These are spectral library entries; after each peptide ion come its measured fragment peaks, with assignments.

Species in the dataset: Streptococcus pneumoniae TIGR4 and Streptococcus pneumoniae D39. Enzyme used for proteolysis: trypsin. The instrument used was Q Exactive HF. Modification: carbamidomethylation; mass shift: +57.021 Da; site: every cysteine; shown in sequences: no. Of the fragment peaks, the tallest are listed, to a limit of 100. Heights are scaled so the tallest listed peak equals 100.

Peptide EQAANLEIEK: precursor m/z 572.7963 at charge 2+
> 84.056 36.87;
> 86.097 40.89 (immonium L/I);
> 102.055 20.37 (a1);
> 115.087 6.46;
> 127.087 9.68;
> 129.078 64.75;
> 130.086 7.86 (y1-17);
> 138.056 100.00;
> 143.080 6.35;
> 147.102 37.04;
> 155.081 16.83;
> 157.133 20.43;
> 185.129 12.36;
> 186.089 6.54;
> 195.076 9.99;
> 202.054 35.86;
> 212.103 25.10;
> 219.079 83.15;
> 223.073 6.82;
> 228.136 12.73;
> 230.111 4.68 (a2);
> 240.097 73.49 (b2-18);
> 241.092 8.43;
> 243.135 8.98;
> 257.125 11.26 (internal-AAN);
> 258.146 13.60 (y2-18);
> 260.469 4.59;
> 268.165 5.71;
> 276.154 18.73 (y2);
> 283.143 5.55;
> 294.109 10.62;
> 299.176 5.07;
> 311.135 45.75 (b3-18);
> 312.133 7.21;
> 332.163 20.42;
> 340.194 5.50;
> 341.181 12.33;
> 349.206 4.42;
> 357.174 7.42 (internal-NLE);
> 358.207 77.05;
> 369.159 5.49;
> 370.203 6.29 (internal-AANL);
> 389.239 26.83 (y3);
> 403.206 5.20;
> 411.181 5.28;
> 428.217 10.13;
> 440.212 5.29;
> 482.221 5.32;
> 498.266 11.08;
> 499.257 7.22 (y9-18^2);
> 516.278 16.66;
> 518.277 10.39 (y4);
> 609.304 5.93 (b6-18);
> 631.333 21.22;
> 744.383 16.88;
> 745.404 18.46 (y6);
> 815.432 20.64;
> 887.468 12.06 (y8);
> 888.492 7.63;
> 928.485 12.30;
> 962.490 5.04
Estimated probability: 99%

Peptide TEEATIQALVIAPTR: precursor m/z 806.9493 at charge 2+
> 113.896 6.28;
> 140.070 10.71;
> 175.120 14.66 (y1);
> 183.076 8.23;
> 185.093 6.74;
> 203.103 33.98 (a2);
> 213.088 10.53 (b2-18);
> 231.098 44.38 (b2);
> 259.089 5.92;
> 266.110 6.99;
> 284.124 14.05 (internal-EAT-18);
> 302.134 6.20 (internal-EAT);
> 312.120 8.02 (internal-EEA-18);
> 313.187 11.32 (internal-IQA);
> 330.128 8.69 (internal-EEA);
> 342.132 10.31 (b3-18);
> 343.202 6.98;
> 349.156 6.36;
> 356.193 17.63 (y3-17);
> 360.141 29.15 (b3);
> 369.221 5.55;
> 373.217 32.71 (y3);
> 395.151 4.99;
> 397.203 5.87;
> 413.167 6.74 (b4-18);
> 427.228 12.68 (y4-17);
> 431.173 9.43 (b4);
> 444.257 56.01 (y4);
> 496.205 10.58;
> 514.215 20.20 (b5-18);
> 532.228 6.82 (b5);
> 557.344 39.06 (y5);
> 627.317 10.64;
> 652.294 5.91;
> 656.418 40.09 (y6);
> 769.497 41.85 (y7);
> 770.510 12.71;
> 840.527 53.91 (y8);
> 951.569 14.14 (y9-17);
> 968.588 100.00 (y9);
> 969.571 43.24;
> 970.607 7.29;
> 1081.689 45.73 (y10);
> 1082.664 24.08;
> 1182.728 34.59 (y11);
> 1183.708 23.29;
> 1253.739 15.82 (y12);
> 1254.766 10.47;
> 1382.784 11.41 (y13)
Estimated probability: 99%